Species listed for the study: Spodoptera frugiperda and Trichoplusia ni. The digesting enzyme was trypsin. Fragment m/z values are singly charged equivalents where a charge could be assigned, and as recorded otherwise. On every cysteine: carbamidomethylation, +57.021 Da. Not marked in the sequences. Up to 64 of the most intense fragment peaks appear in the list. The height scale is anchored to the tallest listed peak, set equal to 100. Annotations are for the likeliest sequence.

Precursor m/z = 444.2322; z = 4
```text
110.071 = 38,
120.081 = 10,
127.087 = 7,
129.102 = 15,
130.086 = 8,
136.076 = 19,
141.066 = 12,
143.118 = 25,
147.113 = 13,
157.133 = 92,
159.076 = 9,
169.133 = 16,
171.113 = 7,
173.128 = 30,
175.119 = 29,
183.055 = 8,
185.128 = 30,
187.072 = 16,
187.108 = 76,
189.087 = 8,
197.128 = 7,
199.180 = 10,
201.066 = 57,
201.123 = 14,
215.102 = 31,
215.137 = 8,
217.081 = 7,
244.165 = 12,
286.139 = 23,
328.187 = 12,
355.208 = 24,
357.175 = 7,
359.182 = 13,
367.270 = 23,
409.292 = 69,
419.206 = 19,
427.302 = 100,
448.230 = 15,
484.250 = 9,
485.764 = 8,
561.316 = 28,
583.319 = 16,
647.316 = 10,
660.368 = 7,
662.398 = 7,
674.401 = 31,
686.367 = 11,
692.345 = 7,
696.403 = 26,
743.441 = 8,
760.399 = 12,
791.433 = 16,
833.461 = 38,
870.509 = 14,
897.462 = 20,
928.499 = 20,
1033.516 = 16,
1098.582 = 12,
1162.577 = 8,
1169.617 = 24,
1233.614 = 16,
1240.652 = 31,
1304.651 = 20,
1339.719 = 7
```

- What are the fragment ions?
  110.071 is immonium H, 157.133 is a2, 175.119 is y1, 185.128 is b2, 286.139 is internal ADV, 355.208 is y3-CH4SO, 357.175 is internal ADVA, 419.206 is y3, 484.250 is y4-CH4SO, 583.319 is y5-CH4SO, 647.316 is y5, 696.403 is y6-CH4SO, 760.399 is y6, 833.461 is y7-CH4SO, 897.462 is y7, 1098.582 is y10-CH4SO, 1162.577 is y10, 1169.617 is y11-CH4SO, 1233.614 is y11, 1240.652 is y12-CH4SO, 1304.651 is y12, 1339.719 is y13-CH4SO

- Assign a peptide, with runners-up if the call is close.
  1. ALADVAAGAHHLVEPM(ox)R: 99%

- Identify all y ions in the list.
  y1, y3, y5, y6, y7, y10, y11 and y12.

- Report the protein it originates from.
  Ubiquitin conjugation factor E4 A (SFRICE_002648, A0A2H1UZW1, Spodoptera frugiperda), residues 500 to 516 (other genes whose proteins hold it: 1).

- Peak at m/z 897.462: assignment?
  m/z 897.462 is due to y7, that is, the last 7 residues (HLVEPMR), charge 1+.